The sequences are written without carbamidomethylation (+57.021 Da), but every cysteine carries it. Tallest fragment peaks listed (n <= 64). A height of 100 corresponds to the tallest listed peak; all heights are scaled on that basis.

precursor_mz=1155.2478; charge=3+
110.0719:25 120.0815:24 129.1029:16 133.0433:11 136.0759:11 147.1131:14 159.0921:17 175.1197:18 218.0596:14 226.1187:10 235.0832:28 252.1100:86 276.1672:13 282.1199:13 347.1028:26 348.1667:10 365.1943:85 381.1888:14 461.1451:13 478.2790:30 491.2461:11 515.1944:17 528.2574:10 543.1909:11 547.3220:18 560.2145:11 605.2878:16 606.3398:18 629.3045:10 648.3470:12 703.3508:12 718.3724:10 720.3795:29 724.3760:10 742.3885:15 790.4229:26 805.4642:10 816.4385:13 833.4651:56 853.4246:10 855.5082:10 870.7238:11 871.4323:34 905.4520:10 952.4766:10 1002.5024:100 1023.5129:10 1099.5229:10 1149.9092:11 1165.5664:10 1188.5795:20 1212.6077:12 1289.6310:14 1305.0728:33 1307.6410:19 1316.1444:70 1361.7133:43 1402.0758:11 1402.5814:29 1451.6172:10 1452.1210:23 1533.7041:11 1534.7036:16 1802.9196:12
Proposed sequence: NHLIQNIPGFWGQAFQNHPQLASFLNSQEK (confidence 90%)
PTMs: none | Elemental formula: C158H231N45O44 | Calculated monoisotopic mass: 3462.7222 Da | Backbone bonds with an ion: 14 of 29 | Source protein: Testis-specific Y-encoded-like protein 5 (TSPYL5, Q86VY4) | Species: Homo sapiens | Observed mass: 3462.722 Da
What each peak is:
110.0719 25 imm H
120.0815 24 imm F
129.1029 16 y1-H2O
133.0433 11 none
136.0759 11 none
147.1131 14 y1
159.0921 17 imm W
175.1197 18 none
218.0596 14 none
226.1187 10 int(PQ)
235.0832 28 b2-NH3
252.1100 86 b2
276.1672 13 none
282.1199 13 none
347.1028 26 none
348.1667 10 b3-NH3
365.1943 85 b3
381.1888 14 none
461.1451 13 none
478.2790 30 b4
491.2461 11 y4
515.1944 17 none
528.2574 10 none
543.1909 11 none
547.3220 18 none
560.2145 11 none
605.2878 16 y5
606.3398 18 b5
629.3045 10 none
648.3470 12 none
703.3508 12 b6-NH3
718.3724 10 y6
720.3795 29 b6
724.3760 10 none
742.3885 15 none
790.4229 26 none
805.4642 10 none
816.4385 13 b7-NH3
833.4651 56 b7
853.4246 10 none
855.5082 10 none
870.7238 11 none
871.4323 34 none
905.4520 10 none
952.4766 10 y8
1002.5024 100 none
1023.5129 10 y9
1099.5229 10 none
1149.9092 11 none
1165.5664 10 y20²⁺
1188.5795 20 none
1212.6077 12 b21-NH3²⁺
1289.6310 14 none
1305.0728 33 none
1307.6410 19 y23-NH3²⁺
1316.1444 70 y23²⁺
1361.7133 43 y12
1402.0758 11 none
1402.5814 29 none
1451.6172 10 none
1452.1210 23 none
1533.7041 11 none
1534.7036 16 none
1802.9196 12 none

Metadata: The analysed material came from Homo sapiens. Conditions of this sample: material: bladder tissue; method: LC-MS/MS, Q Exactive HF. Protease for the digest: trypsin. The experiment used HCD for fragmentation.